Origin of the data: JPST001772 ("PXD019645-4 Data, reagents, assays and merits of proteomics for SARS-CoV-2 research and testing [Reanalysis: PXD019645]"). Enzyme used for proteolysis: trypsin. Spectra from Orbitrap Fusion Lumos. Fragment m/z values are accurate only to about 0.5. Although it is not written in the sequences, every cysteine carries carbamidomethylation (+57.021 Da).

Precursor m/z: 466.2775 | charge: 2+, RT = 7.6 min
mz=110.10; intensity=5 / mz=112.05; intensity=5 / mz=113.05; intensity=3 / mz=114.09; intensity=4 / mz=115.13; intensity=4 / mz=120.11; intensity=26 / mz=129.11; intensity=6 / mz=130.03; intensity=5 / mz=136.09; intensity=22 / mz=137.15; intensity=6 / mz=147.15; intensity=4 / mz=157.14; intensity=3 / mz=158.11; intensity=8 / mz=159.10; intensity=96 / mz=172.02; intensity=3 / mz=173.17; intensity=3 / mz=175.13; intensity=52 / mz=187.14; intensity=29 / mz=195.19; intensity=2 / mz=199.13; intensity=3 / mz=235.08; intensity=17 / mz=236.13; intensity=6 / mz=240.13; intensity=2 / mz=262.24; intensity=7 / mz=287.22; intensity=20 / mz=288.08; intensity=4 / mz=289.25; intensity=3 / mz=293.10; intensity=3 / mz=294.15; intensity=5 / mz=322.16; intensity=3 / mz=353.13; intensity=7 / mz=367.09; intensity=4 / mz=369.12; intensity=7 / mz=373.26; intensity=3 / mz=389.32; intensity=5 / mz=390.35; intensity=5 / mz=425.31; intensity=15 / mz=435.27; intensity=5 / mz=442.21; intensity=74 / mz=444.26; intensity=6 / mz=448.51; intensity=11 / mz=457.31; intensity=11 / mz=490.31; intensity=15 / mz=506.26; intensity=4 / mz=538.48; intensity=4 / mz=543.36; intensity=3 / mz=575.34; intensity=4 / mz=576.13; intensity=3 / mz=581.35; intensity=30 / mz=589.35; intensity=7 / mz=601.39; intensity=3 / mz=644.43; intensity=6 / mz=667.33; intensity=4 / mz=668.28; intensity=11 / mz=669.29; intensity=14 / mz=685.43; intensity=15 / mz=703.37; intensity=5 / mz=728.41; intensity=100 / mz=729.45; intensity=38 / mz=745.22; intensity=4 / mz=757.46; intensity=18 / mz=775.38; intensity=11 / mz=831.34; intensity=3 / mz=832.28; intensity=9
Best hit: WVRTTLR
Certainty: very high
Explained intensity: 42%
Bonds covered: 4 of 6
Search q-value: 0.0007
Measured neutral mass: 930.540 Da
Fragment annotation: [(728.41, "y(6)-NH3"), (442.21, "b(3)"), (175.13, "y(1)"), (729.45, "y(6)-NH3 M+1"), (757.46, "b(6)"), (490.31, "y(4)"), (425.31, "b(3)-NH3"), (457.31, "precursor-H2O++"), (158.11, "y(1)-NH3"), (644.43, "b(5)"), (389.32, "y(3)"), (157.14, "y(1)-H2O"), (543.36, "b(4)")]